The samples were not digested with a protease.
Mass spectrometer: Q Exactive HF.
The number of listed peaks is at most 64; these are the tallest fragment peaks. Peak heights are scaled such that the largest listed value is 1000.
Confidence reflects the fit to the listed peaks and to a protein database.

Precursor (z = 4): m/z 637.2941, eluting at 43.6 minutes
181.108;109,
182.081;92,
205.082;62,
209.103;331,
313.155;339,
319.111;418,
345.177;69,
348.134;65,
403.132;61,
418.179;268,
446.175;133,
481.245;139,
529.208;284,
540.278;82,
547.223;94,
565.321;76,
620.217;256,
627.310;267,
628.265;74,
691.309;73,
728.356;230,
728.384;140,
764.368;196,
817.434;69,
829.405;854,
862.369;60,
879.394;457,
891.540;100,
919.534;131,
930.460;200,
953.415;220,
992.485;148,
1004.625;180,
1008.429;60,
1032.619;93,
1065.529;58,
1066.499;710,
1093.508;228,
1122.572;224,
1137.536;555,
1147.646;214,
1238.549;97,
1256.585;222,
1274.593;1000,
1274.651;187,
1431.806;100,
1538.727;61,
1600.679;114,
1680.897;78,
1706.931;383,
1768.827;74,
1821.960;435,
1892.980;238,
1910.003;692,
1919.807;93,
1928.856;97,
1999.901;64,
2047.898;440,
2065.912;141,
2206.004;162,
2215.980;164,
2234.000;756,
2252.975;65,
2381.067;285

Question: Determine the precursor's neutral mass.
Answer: Multiplying (m/z − 1.00728) by 4 gives a neutral mass of 2545.147 Da.

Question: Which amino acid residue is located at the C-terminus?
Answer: Phenylalanine, i.e. F.

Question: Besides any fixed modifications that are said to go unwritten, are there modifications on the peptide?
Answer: Negative.

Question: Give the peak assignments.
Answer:
313.155 y2
481.245 y4
817.434 y7
1538.727 y13
1768.827 y15
1999.901 y18
691.309 b7
879.394 b9
1008.429 b10
1600.679 b15
1928.856 b18
2065.912 b19
2234.000 b21
2381.067 b22
862.369 b9-NH3
2047.898 b19-H2O
2215.980 b21-H2O
2206.004 a21

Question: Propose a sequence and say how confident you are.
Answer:
  KSMEAGSSTEGKYEDEAKHPAFF [99%]
Another precursor seems to contribute: LVRKTSSFLDQRFQDA/3 at m/z 637.67, with y2 205.082, y6 764.368, b8 919.534, y8 992.485, b9 1032.619, b10 1147.646, b12 1431.806, b14 1706.931, b15 1821.960